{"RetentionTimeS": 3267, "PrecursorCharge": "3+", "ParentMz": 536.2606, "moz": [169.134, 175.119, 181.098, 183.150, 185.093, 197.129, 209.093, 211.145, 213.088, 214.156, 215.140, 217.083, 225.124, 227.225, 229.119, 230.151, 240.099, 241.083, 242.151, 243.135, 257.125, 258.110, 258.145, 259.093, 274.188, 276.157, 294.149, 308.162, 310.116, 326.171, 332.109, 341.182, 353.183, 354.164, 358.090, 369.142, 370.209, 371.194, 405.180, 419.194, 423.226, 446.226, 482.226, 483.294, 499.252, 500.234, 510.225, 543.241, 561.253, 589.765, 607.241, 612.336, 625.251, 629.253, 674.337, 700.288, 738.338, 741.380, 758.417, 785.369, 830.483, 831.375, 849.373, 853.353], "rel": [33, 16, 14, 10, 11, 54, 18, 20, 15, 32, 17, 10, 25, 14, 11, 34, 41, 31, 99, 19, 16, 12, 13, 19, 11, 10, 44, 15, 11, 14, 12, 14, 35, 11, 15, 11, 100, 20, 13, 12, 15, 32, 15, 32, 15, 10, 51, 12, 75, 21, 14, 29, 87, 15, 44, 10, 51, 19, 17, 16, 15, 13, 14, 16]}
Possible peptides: {"IQQLEEQLDSEM[+15.9949]K": "almost certain, 99%"}
Mods: oxidation on M12 | Precursor mass error: +2.7 ppm | Explained intensity: 68% | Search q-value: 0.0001 | Protein match: Myosin-9a isoform X1 (myh9a, A0A8M2BD16) | Residues the ladder does not order: I1-Q2, S10-E11, M12-K13
Peak identities: b_3 at 370.209 | b_2 at 242.151 | y_5 at 625.251 | y_5-CH4SO at 561.253 | y_4 at 510.225 | y_6 at 738.338 | y_2 at 294.149 | y_6-CH4SO at 674.337 | internal-EQ-H2O at 240.099 | b_3-NH3 at 353.183 | y_2-CH4SO at 230.151 | a_2 at 214.156 | y_4-CH4SO at 446.226 | b_4 at 483.294 | internal-EE-H2O at 241.083 | b_5 at 612.336 | b_2-NH3 at 225.124 | internal-QLE at 371.194 | internal-EE at 259.093 | internal-LE at 243.135 | b_6 at 741.380 | internal-LE-CO at 215.140 | internal-QQ at 257.125 | internal-QQLE at 499.252 | y_7-NH3 at 849.373 | y_5-H2O at 607.241 | y_3-H2O at 405.180 | internal-EQ at 258.110 | internal-DSE at 332.109 | internal-LD at 229.119 | internal-QLEE at 500.234 | internal-SE at 217.083

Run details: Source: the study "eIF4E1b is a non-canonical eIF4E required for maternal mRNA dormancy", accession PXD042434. organism=Danio rerio. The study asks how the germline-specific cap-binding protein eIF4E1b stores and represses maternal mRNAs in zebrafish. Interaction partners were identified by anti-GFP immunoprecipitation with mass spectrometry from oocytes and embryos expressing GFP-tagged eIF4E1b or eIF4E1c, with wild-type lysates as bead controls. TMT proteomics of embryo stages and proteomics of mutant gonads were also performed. Proteolysis was carried out with trypsin. Fragmentation was done with HCD.